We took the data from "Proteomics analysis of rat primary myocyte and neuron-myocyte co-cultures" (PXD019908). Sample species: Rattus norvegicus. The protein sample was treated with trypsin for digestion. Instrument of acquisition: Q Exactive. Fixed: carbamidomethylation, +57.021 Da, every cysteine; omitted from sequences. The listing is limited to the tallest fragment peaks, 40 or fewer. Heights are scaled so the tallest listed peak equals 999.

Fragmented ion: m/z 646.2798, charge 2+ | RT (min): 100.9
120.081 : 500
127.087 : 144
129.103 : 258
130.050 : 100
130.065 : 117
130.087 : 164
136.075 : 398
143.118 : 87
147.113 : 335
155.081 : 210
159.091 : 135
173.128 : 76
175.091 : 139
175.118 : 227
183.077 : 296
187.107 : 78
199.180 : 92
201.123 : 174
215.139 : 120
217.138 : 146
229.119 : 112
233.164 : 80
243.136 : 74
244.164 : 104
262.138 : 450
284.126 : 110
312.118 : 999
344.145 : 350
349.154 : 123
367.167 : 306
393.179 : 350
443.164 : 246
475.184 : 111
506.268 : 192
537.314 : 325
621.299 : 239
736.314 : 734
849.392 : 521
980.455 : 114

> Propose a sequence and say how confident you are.
[Gln->pyro-Glu]-QAEMLDDLMDK [high]

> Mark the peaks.
- 147.113: y1
- 262.138: y2
- 393.179: y3
- 506.268: y4
- 621.299: y5
- 736.314: y6
- 849.392: y7
- 980.455: y8
- 183.077: b2
- 312.118: b3
- 443.164: b4
- 129.103: y1-H2O
- 130.087: y1-NH3
- 155.081: a2
- 284.126: a3
- 201.123: int. LD-CO
- 229.119: int. LD
- 344.145: int. LDD
- 475.184: int. MLDD

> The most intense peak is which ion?
That peak, m/z 312.118, is b3: the first 3 residues (QAE), charge 1+.